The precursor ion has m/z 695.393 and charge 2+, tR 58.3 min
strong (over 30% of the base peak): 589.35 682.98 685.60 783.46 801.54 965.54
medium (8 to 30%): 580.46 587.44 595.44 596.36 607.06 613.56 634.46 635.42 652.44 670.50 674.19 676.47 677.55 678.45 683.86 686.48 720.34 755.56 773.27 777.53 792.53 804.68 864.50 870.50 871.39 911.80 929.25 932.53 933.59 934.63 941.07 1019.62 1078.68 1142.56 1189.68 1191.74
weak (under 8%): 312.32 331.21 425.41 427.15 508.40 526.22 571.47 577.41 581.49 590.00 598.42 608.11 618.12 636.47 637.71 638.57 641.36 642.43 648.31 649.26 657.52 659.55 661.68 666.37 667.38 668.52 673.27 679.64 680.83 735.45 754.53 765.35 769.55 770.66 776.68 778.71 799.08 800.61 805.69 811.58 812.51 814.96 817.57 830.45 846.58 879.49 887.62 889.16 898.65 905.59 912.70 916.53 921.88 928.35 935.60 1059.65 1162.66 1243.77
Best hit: VVLLTSGMPPFTK
Match confidence: confident, 99%
Elemental formula: C65H108N14O17S | Theoretical neutral mass: 1388.7738 Da | Backbone bonds with an ion: 10 of 12 | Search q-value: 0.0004 | Measured neutral mass: 1388.771 Da | Residues the ladder does not order: P10-F11
Peak identities:
- y5, 589.35
- b8, 801.54
- y9, 965.54
- b8-H2O, 783.46
- y8, 864.50
- y7, 777.53
- b11, 1142.56
- b6-H2O, 595.44
- y6, 720.34
- y10, 1078.68
- b7, 670.50
- b7-H2O, 652.44
- b6, 613.56
- y11, 1191.74
- y5-H2O, 571.47
- b12, 1243.77
- b3, 312.32
- y8-H2O, 846.58
- y7 13C, 778.71
- b4, 425.41
- b9, 898.65
- b5-H2O, 508.40

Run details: Sample details: run type: fraction series; organism: Methanosaeta and Candidatus Velamenicoccus archaeovorus (enrichment culture); material: cells; medium: methanogenic medium with limonene as carbon source; fraction: gel slice 10. The peptides come from proteins digested with trypsin. Mass spectrometer LTQ Orbitrap Velos, fragmentation CID. Low-resolution MS/MS; allow 0.5 m/z on fragment masses.